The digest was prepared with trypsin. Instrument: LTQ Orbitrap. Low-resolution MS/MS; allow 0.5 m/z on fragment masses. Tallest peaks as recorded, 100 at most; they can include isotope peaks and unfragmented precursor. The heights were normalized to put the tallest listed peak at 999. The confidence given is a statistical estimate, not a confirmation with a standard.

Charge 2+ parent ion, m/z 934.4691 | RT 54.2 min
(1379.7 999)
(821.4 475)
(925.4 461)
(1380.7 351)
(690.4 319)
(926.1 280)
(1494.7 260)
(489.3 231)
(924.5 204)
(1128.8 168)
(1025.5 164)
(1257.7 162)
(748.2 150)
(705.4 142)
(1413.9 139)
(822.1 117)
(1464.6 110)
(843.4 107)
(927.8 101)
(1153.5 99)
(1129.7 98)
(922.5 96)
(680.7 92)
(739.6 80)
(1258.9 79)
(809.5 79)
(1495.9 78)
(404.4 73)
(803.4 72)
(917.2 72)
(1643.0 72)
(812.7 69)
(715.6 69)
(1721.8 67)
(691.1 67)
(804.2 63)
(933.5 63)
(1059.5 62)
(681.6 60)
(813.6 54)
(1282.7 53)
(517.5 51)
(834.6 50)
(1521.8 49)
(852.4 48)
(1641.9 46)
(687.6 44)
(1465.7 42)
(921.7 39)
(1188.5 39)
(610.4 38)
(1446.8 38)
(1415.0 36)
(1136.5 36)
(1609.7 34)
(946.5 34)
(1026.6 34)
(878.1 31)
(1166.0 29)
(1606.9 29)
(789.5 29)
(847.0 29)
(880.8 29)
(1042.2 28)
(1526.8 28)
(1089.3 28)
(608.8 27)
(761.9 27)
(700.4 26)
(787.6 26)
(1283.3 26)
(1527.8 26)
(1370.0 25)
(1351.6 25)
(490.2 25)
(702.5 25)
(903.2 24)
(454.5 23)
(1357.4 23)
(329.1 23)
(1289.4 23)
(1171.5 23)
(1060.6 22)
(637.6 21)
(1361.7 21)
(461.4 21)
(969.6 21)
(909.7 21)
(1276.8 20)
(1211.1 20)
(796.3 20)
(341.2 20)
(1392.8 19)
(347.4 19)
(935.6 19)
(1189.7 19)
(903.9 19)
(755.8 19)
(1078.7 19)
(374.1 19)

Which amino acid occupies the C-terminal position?
Lysine (K)

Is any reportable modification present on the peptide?
The answer is no.

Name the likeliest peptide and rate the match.
LLFDPEQTDEYIGSLK, probability 0.99

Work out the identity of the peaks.
y12 1379.7 | y14 2+ 821.4 | precursor-H2O 2+ 925.4 | y12 13C 1380.7 | y12 2+ 690.4 | y13 1494.7 | b4 489.3 | y8 924.5 | y9 1025.5 | y13 2+ 748.2 | b12 1464.6 | b7 843.4 | y10 1153.5 | y7 809.5 | y4 404.4 | b15 1721.8 | b9 1059.5 | y11 1282.7 | b13 1521.8 | y14 1641.9 | b12 13C 1465.7 | b10 1188.5 | y10-NH3 1136.5 | y9 13C 1026.6 | y15 2+ 878.1 | b11 1351.6 | b4 13C 490.2 | y3-H2O 329.1 | b10-NH3 1171.5 | b9 13C 1060.6 | y12-H2O 1361.7 | a4 461.4 | b10 13C 1189.7

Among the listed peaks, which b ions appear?
b4, b7, b9, b10, b11, b12, b13 and b15.

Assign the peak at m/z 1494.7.
Peak m/z 1494.7 -> y13: the last 13 residues (DPEQTDEYIGSLK), charge 1+.

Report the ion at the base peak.
m/z: 1379.7 | Ion: y12 | Description: the last 12 residues (PEQTDEYIGSLK), charge 1+

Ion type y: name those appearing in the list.
y4, y7, y8, y9, y10, y11, y12, y13, y14 and y15.